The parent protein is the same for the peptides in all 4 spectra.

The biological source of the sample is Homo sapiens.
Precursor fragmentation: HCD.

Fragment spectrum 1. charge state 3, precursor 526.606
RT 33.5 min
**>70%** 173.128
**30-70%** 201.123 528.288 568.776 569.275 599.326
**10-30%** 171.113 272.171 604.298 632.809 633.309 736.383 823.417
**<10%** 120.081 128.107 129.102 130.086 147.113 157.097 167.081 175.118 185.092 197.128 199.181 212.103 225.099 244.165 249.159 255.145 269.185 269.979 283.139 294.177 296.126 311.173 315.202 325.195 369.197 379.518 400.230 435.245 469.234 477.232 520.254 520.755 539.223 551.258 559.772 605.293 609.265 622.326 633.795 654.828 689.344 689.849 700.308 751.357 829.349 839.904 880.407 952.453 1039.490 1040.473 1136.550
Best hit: SLLGAPSESHAGAQPR
Chance of being right: 99%
Peak labels: 175.118 [y1] | 272.171 [y2] | 400.230 [y3] | 528.288 [y5] | 599.326 [y6] | 736.383 [y7] | 823.417 [y8] | 952.453 [y9] | 1039.490 [y10] | 520.254 [y10 2+] | 1136.550 [y11] | 568.776 [y11 2+] | 604.298 [y12 2+] | 632.809 [y13 2+] | 689.344 [y14 2+] | 201.123 [b2] | 255.145 [y2-NH3] | 559.772 [y11-H2O 2+] | 173.128 [a2] | 157.097 [internal PS-CO] | 167.081 [internal PS-H2O] | 171.113 [internal LG] | 185.092 [internal PS] | 225.099 [internal SH] | 609.265 [internal PSESHA] | 569.275 [y11 2+ 13C] | 633.309 [y13 2+ 13C] | 689.849 [y14 2+ 13C]

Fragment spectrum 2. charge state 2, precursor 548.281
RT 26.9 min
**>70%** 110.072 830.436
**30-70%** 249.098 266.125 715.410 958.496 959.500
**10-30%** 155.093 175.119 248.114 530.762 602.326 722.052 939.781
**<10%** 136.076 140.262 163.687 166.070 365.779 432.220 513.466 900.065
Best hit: HQDLAVQER
Chance of being right: 99%
Peak labels: 175.119 [y1] | 432.220 [y3] | 602.326 [y5] | 715.410 [y6] | 830.436 [y7] | 958.496 [y8] | 266.125 [b2] | 248.114 [b2-H2O] | 249.098 [b2-NH3] | 110.072 [immonium H] | 959.500 [y8 13C]

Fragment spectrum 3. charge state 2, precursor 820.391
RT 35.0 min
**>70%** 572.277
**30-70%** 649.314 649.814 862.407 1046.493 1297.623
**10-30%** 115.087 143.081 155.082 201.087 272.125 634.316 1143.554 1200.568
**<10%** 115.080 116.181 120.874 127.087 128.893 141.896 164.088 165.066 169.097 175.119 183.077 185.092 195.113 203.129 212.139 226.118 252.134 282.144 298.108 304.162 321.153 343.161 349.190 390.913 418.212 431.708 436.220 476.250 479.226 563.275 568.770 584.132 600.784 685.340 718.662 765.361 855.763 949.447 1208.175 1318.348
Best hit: AAEAPGPPSPMASATER
Chance of being right: 99%
Peak labels: 175.119 [y1] | 304.162 [y2] | 476.250 [y4] | 563.275 [y5] | 634.316 [y6] | 765.361 [y7] | 862.407 [y8] | 431.708 [y8 2+] | 949.447 [y9] | 1046.493 [y10] | 1143.554 [y11] | 572.277 [y11 2+] | 1200.568 [y12] | 600.784 [y12 2+] | 1297.623 [y13] | 649.314 [y13 2+] | 143.081 [b2] | 272.125 [b3] | 343.161 [b4] | 479.226 [b6-H2O] | 115.087 [a2] | 127.087 [internal PG-CO] | 155.082 [internal PG] | 169.097 [internal AP] | 183.077 [internal AE-H2O] | 185.092 [internal PS] | 195.113 [internal PP] | 201.087 [internal AE] | 226.118 [internal APG] | 252.134 [internal PGP] | 282.144 [internal PPS] | 349.190 [internal PGPP] | 436.220 [internal PGPPS] | 649.814 [y13 2+ 13C]

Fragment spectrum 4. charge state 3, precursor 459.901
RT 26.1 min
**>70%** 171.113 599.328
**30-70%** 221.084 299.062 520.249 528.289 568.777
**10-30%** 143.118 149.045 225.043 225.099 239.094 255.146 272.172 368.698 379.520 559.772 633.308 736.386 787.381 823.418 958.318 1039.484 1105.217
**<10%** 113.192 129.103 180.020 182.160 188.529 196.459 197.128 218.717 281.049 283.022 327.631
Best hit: LGAPSESHAGAQPR
Chance of being right: 99%
Peak labels: 272.172 [y2] | 528.289 [y5] | 599.328 [y6] | 736.386 [y7] | 368.698 [y7 2+] | 823.418 [y8] | 1039.484 [y10] | 520.249 [y10 2+] | 568.777 [y11 2+] | 379.520 [y11 3+] | 171.113 [b2] | 255.146 [y2-NH3] | 559.772 [y11-H2O 2+] | 143.118 [a2] | 225.099 [internal SH]

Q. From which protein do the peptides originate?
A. Ras association domain-containing protein 7 (RASSF7, Q02833).

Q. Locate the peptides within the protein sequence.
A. AAEAPGPPSPMASATER (224-240), HQDLAVQER (242-250), SLLGAPSESHAGAQPR (327-342), LGAPSESHAGAQPR (329-342).

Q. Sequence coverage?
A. 42 of the 373 residues, or 11%.